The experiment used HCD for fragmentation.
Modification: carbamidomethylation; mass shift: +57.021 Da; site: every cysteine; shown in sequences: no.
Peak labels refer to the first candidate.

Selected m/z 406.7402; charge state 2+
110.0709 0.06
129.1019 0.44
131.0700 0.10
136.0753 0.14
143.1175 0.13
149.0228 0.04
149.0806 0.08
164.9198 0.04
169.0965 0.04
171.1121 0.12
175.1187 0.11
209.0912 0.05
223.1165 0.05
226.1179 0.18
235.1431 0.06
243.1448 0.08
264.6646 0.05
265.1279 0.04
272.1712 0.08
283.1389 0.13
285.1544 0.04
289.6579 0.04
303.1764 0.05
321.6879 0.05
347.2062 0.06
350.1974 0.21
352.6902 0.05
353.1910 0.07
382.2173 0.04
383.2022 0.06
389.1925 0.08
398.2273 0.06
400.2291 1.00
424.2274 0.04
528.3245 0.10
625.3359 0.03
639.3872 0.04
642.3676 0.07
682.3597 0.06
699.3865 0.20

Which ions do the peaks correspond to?
175.1187 -> y1 +R, 303.1764 -> y3 +AG, 400.2291 -> y4 +P, 528.3245 -> y5 +K, 264.6646 -> y5^2, 642.3676 -> y6 +N, 321.6879 -> y6^2, 699.3865 -> y7 +G, 350.1974 -> y7^2, 171.1121 -> b2 +IG, 285.1544 -> b3 +N, 382.2173 -> y4-18, 383.2022 -> y4-17, 625.3359 -> y6-17, 682.3597 -> y7-17, 143.1175 -> a2, 398.2273 -> parent-17^2, 169.0965 -> int. PA, 226.1179 -> int. PAG, 243.1448 -> int. NK

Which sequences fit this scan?
IGNKPAGR
Match probability: 0.99

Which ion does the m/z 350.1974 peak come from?
Assignment for m/z 350.1974: y7^2, i.e. the last 7 residues (GNKPAGR), charge 2+.

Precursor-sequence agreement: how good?
Compared with the calculated m/z (406.7405), the error amounts to -0.7 ppm.

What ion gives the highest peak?
The peak at m/z 400.2291 belongs to y4, i.e. the last 4 residues (PAGR), charge 1+.